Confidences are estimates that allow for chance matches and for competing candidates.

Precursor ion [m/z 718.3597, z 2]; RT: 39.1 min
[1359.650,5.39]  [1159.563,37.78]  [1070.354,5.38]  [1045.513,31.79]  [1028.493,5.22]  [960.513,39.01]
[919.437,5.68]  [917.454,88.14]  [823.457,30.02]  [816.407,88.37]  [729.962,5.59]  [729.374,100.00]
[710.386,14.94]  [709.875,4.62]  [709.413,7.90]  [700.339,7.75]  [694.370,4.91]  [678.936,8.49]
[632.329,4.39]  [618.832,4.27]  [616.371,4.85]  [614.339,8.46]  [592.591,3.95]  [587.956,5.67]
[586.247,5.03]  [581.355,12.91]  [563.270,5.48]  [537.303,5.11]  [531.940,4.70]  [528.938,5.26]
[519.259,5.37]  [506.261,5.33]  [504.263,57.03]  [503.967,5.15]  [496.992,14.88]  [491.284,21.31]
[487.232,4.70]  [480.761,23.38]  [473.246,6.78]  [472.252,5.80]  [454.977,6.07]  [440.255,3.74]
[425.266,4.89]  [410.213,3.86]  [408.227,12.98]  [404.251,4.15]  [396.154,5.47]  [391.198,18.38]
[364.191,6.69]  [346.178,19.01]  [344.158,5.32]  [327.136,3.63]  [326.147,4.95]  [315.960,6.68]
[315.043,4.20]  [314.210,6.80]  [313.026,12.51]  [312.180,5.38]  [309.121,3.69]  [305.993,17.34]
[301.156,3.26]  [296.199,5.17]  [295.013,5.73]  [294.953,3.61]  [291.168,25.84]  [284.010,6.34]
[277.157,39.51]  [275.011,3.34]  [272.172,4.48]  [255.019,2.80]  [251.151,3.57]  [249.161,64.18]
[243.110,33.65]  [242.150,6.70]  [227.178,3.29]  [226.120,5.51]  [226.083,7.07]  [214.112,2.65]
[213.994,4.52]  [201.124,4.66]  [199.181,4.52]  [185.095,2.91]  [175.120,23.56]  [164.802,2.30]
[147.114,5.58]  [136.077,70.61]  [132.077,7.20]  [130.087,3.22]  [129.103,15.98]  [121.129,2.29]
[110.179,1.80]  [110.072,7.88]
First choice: YLNQTSPQPTMR
Certainty: 0.99
PTMs: none
Calculated mass: 1434.6925 Da
Error: +8.6 ppm
Source protein: Serine/threonine-protein kinase PAK 5 (PAK5, Q9P286)
Location: 272-283
Organism: Homo sapiens
Neutral mass: 1434.705 Da
Order not shown by the fragments: Y1-L2, P7-Q8, P9-M11
Identified fragments: 175.120: y1 | 504.263: y4 | 729.374: y6 | 816.407: y7 | 917.454: y8 | 1045.513: y9 | 1159.563: y10 | 277.157: b2 | 391.198: b3 | 519.259: b4 | 487.232: y4-NH3 | 1028.493: y9-NH3 | 249.161: a2 | 185.095: int(SP) | 226.120: int(PQ) | 243.110: int(NQ) | 326.147: int(NQT-H2O) | 344.158: int(NQT) | 136.077: imm. Y
Probably mixed in: LSYLHNQGVIHR (2+, m/z 718.90): 201.124: b2 | 312.180: y2 | 364.191: b3 | 425.266: y3 | 581.355: y5 | 709.413: y6 | 823.457: y7 | 960.513: y8

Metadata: Sampled organism(s): Homo sapiens. How were the ions fragmented? By HCD.